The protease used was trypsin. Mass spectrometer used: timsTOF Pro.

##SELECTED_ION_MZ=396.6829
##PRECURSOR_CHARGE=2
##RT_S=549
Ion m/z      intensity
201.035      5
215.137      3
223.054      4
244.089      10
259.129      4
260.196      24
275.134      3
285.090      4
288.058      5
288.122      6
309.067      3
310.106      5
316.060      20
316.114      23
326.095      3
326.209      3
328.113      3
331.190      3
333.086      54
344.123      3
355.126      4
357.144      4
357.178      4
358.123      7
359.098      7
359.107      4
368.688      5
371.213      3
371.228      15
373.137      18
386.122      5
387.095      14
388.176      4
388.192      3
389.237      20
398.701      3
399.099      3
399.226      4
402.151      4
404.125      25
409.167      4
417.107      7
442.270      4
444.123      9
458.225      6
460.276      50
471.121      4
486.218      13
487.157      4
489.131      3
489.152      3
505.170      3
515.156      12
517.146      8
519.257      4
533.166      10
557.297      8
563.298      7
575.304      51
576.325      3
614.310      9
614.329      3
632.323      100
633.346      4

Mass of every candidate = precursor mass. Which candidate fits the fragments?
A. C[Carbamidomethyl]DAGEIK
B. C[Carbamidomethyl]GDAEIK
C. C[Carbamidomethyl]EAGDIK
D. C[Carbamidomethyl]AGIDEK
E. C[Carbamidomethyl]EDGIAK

Option B, C[Carbamidomethyl]GDAEIK. Matched b and y ions: 5 for A, 8 for B, 3 for C, 1 for D and 1 for E.

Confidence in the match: 99%
Fragment ions: 632.32 y6; 333.09 b3; 575.30 y5; 460.28 y4; 404.13 b4; 260.20 y2; 316.11 internal DAE; 389.24 y3; 373.14 internal GDAE; 371.23 y3-H2O; 515.16 b5-H2O; 533.17 b5; 614.31 y6-H2O; 557.30 y5-H2O; 442.27 y4-H2O; 505.17 a5